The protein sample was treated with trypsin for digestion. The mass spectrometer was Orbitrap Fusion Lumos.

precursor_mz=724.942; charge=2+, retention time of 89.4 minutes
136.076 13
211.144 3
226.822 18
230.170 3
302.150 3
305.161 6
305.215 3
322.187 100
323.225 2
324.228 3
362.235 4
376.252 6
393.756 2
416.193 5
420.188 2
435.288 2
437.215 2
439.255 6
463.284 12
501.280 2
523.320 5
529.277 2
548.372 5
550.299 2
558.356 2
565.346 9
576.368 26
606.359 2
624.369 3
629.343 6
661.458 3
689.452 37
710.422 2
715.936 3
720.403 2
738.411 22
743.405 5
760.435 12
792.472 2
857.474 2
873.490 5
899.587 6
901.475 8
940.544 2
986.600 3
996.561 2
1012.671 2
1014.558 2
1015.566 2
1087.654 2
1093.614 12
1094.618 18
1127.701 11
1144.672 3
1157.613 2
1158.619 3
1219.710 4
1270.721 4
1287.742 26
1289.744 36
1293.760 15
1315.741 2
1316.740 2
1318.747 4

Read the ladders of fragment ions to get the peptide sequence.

The uncharged mass of the precursor at m/z 724.942 (2+) is 1447.869 Da.

The y series goes from the C-terminus, and its starting value is water plus a proton (19.018):
y2 322.187: +303.169 = perhaps F + R (order unknown)
y3 437.215: +115.028 = D
y4 550.299: +113.084 = L/I
y6 760.435: +210.136 = perhaps L/I + P (order unknown)
y8 986.600: +226.165 = possibly L/I + L/I
y9 1087.654: +101.054 = T
Intact peptide (MH+) less the final y ion: 361.22 = G with the terminal +304.21

The b series is read from the N-terminus and starts from a proton (1.007):
b1 362.235: +361.228 = G with the terminal +304.21
b2 463.284: +101.049 = T
b3 576.368: +113.084 = L/I
b4 689.452: +113.084 = L/I
b6 899.587: +210.135 = perhaps L/I + P (order unknown)
b7 1012.671: +113.084 = L/I
b8 1127.701: +115.030 = D
From the final b ion to the whole peptide (MH+ minus water): 303.17 = perhaps F + R (order unknown)

These steps get as far as [+304.2071]-GTLL(210.135 Da)LD(303.169 Da), leaving the gaps open. L stands for leucine or isoleucine, which have the same mass.

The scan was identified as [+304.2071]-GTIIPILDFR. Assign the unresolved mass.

- PI: calculated 210.137, observed 210.135
- FR: calculated 303.170, observed 303.169
Its calculated mass is 1447.872 Da, and the precursor gives 1447.869.

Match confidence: 0.99
Fragment ions:
211.144 → IP internal
305.161 → y2-NH3
305.215 → cleaved tag
322.187 → y2
324.228 → IIP internal
362.235 → b1
420.188 → y3-NH3
435.288 → a2
437.215 → y3
439.255 → PILD internal
463.284 → b2
548.372 → a3
550.299 → y4
558.356 → b3-H2O
576.368 → b3
661.458 → a4
689.452 → b4
715.936 → p-H2O++
743.405 → y6-NH3
760.435 → y6
899.587 → b6
986.600 → y8
1012.671 → b7
1087.654 → y9
1127.701 → b8
Probably mixed in: [+304.2071]-AFTNYLPGFNIPM[+15.9949]LPR [z=3] - b2 523.320, b3 624.369, y5 629.343, b4 738.411, b5 901.475, b6 1014.558, y10 1157.613